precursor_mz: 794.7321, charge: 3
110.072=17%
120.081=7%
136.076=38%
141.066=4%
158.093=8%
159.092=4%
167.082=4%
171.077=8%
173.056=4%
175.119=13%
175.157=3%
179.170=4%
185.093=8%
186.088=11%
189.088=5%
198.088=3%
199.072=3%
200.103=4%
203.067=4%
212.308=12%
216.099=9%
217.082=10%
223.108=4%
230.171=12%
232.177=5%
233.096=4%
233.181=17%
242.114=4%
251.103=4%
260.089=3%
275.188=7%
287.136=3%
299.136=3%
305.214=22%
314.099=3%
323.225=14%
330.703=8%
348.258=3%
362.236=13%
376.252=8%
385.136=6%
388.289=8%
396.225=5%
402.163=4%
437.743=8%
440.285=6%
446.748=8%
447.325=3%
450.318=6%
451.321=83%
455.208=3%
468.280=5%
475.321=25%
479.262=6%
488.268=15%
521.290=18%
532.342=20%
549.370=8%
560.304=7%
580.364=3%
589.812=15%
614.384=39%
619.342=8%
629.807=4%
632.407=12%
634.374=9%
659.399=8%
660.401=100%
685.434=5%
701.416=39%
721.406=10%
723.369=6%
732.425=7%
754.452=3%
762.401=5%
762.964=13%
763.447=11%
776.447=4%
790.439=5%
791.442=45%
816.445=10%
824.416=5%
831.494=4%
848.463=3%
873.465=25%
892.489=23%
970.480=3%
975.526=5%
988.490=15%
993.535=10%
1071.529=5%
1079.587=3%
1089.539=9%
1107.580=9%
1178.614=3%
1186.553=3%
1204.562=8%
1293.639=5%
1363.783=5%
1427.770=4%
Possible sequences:
- [TMTpro]-GLGQMTTNADTDGDSYK[TMTpro], 99%
Chemical formula: C87[13C]14H162N22[15N]4O37S | Calculated monoisotopic mass: 2381.1666 Da | Precursor error: +3.3 ppm | Matched intensity: 62% | Cleavages seen: 16 of 16 | Protein: Beta-adducin (Add2, Q9QYB8) | Protein's organism: Mus musculus | Order not fixed by the main ion series: none
Annotated peaks:
136.08  Imm-Y
158.09  internal GQ-CO
173.06  internal DG
186.09  internal GQ
189.09  internal DT-CO
198.09  internal TN-H2O
199.07  internal DT-H2O
203.07  internal DS
216.10  internal TN
217.08  internal DT
223.11  internal SY-CO
233.10  internal MT
251.10  internal SY
260.09  internal GDS
287.14  internal TNA
305.21  tag ion
362.24  b1
402.16  internal TNAD
447.33  a2
451.32  y1
475.32  b2
532.34  b3
614.38  y2
632.41  a4
660.40  b4
701.42  y3
763.45  a5
791.44  b5
816.45  y4
873.47  y5
892.49  b6
970.48  y6-H2O
975.53  b7-H2O
988.49  y6
993.54  b7
1071.53  y7-H2O
1079.59  a8
1089.54  y7
1107.58  b8
1178.61  b9
1186.55  y8-H2O
1204.56  y8
1293.64  b10

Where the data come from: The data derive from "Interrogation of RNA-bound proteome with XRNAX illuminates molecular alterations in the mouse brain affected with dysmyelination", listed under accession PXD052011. Sample organism: Mus musculus. Sample conditions: material: whole brain. Enzyme used for proteolysis: trypsin. Mass spectrometer Q Exactive HF-X, fragmentation HCD.